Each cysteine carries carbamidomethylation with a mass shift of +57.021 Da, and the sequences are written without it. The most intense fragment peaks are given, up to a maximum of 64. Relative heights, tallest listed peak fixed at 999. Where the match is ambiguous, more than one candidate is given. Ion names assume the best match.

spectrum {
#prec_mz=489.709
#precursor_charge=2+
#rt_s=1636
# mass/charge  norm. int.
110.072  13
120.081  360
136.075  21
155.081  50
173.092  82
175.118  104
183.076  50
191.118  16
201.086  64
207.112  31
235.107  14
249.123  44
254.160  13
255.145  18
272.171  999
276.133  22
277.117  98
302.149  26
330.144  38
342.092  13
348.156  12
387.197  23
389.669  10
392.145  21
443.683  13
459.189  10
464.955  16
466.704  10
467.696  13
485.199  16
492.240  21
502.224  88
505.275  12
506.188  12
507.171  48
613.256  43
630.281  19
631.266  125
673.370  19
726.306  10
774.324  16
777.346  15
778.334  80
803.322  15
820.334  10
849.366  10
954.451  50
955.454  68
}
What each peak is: y1 +R = 175.118; y2 +P = 272.171; y3 +D = 387.197; y4 +D = 502.224; y5 +Q[Deamidated] = 631.266; y6 +F = 778.334; y6++ = 389.669; y7 +A = 849.366; b2 +EA = 201.086; b3 +F = 348.156; y2-H2O = 254.160; y2-NH3 = 255.145; y4-NH3 = 485.199; y5-H2O = 613.256; b2-H2O = 183.076; b3-H2O = 330.144; b4-H2O = 459.189; a2 = 173.092; internal-FQ[Deamidated]-CO = 249.123; internal-FQ[Deamidated] = 277.117; internal-FQ[Deamidated]D = 392.145; internal-FQ[Deamidated]DD = 507.171; immonium F = 120.081
Best hit: EAFQ[Deamidated]DDPR
Estimated confidence: near certain, 99%
Matched intensity: 82% | Organism: Homo sapiens | Observed mass: 977.403 Da | Stretches of unproven order: none

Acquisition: The biological material was derived from Homo sapiens. Peptides were generated by digestion with trypsin. The peptide ions were fragmented by HCD.